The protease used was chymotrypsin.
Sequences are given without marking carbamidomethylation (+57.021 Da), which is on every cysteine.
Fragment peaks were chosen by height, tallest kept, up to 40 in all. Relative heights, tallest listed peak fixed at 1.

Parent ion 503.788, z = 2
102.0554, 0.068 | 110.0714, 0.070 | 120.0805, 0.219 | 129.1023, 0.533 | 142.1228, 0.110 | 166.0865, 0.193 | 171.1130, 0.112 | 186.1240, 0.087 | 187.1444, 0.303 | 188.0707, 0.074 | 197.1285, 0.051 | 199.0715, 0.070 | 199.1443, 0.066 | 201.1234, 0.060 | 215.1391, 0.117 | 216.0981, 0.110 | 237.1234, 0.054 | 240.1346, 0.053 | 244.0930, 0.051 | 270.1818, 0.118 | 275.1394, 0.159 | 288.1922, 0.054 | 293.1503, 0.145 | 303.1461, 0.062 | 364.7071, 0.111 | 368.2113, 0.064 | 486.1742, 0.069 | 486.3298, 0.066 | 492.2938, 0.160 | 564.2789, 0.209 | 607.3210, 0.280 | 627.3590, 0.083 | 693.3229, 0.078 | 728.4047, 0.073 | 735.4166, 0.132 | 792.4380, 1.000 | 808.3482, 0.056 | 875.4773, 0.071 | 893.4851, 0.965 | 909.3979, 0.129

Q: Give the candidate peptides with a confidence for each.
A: ITGKDRVAF (99%)

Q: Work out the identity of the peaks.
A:
| m/z | ion |
|---|---|
| 792.4380 | y7 |
| 893.4851 | y8 |
| 187.1444 | a2 |
| 607.3210 | y5 |
| 120.0805 | immonium F |
| 166.0865 | y1 |
| 492.2938 | y4 |
| 735.4166 | y6 |
| 215.1391 | b2 |
| 171.1130 | int(VA) |
| 186.1240 | int(GK) |
| 875.4773 | y8-H2O |
| 368.2113 | y6 2+ |
| 237.1234 | y2 |
| 197.1285 | b2-H2O |

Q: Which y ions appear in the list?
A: y1, y2, y4, y5, y6, y7 and y8.

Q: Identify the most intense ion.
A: The peak at m/z 792.4380 comes from y7, that is, the last 7 residues (GKDRVAF), charge 1+.

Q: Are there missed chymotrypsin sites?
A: It has none.

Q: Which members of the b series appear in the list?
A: b2.